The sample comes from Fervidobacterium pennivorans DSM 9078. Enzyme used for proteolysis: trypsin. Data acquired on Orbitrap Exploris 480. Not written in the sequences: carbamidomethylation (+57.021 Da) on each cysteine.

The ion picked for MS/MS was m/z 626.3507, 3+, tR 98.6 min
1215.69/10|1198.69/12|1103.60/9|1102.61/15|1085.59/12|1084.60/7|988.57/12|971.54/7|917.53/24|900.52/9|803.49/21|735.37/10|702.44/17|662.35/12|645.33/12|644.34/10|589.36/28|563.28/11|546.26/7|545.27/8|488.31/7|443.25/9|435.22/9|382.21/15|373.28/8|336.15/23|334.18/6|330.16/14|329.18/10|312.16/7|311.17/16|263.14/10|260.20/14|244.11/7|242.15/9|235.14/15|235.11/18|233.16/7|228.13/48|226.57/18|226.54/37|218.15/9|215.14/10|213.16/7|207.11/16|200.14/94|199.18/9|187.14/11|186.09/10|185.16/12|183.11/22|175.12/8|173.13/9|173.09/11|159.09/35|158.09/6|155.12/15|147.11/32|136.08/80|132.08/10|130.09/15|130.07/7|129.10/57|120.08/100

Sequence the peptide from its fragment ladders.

Precursor m/z 626.3507, charge 3+, neutral mass 1876.030 Da.

Start at 19.018 (water plus a proton) and follow the y series from the C-terminus:
y1 147.11: +128.09 = K
y2 260.20: +113.09 = L/I
y3 373.28: +113.08 = L/I
y4 488.31: +115.03 = D
y5 589.36: +101.05 = T
y6 702.44: +113.08 = L/I
y7 803.49: +101.05 = T
y8 917.53: +114.04 = N
y9 988.57: +71.04 = A
y10 1102.61: +114.04 = N
y11 1215.69: +113.08 = L/I
The last y ion falls 661.35 short of MH+, which corresponds to a gap of unknown composition

b ladder, read from the N-terminal end, beginning with a proton (1.007):
b2 228.13: +227.12 = a gap, perhaps A + R, or L/I + N, or Q + V
b3 329.18: +101.05 = T
b5 563.28: +234.10 = a gap, perhaps A + Y, or F + S, or H + P
b6 662.35: +99.07 = V

So far the sequence reads <gap 227.12>T<gap 234.10>VLNANTLTDLLK, with masses in place of the unread parts. L = Leu or Ile.

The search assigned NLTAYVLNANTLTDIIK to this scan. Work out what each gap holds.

Gap 227.12 -> NL (227.127)
Gap 234.10 -> AY (234.100)
Total: 1876.031 Da calculated, 1876.030 Da from the precursor.

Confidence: 99%
Assigned peaks: 147.11 -> y1+ | 260.20 -> y2+ | 373.28 -> y3+ | 187.14 -> y3++ | 488.31 -> y4+ | 589.36 -> y5+ | 702.44 -> y6+ | 803.49 -> y7+ | 917.53 -> y8+ | 988.57 -> y9+ | 1102.61 -> y10+ | 1215.69 -> y11+ | 228.13 -> b2+ | 329.18 -> b3+ | 563.28 -> b5+ | 662.35 -> b6+ | 129.10 -> y1-H2O+ | 130.09 -> y1-NH3+ | 971.54 -> y9-NH3+ | 1084.60 -> y10-H2O+ | 1085.59 -> y10-NH3+ | 311.17 -> b3-H2O+ | 312.16 -> b3-NH3+ | 382.21 -> b4-H2O+ | 545.27 -> b5-H2O+ | 546.26 -> b5-NH3+ | 644.34 -> b6-H2O+ | 645.33 -> b6-NH3+ | 200.14 -> a2+ | 158.09 -> internal NA-CO | 173.09 -> internal TA | 185.16 -> internal VL-CO | 186.09 -> internal NA | 207.11 -> internal AY-CO | 213.16 -> internal VL | 215.14 -> internal LT | 235.11 -> internal AY | 235.14 -> internal YV-CO | 263.14 -> internal YV | 330.16 -> internal LTD | 334.18 -> internal AYV | 336.15 -> internal TAY | 435.22 -> internal TAYV | 443.25 -> internal LTDI | 136.08 -> immonium Y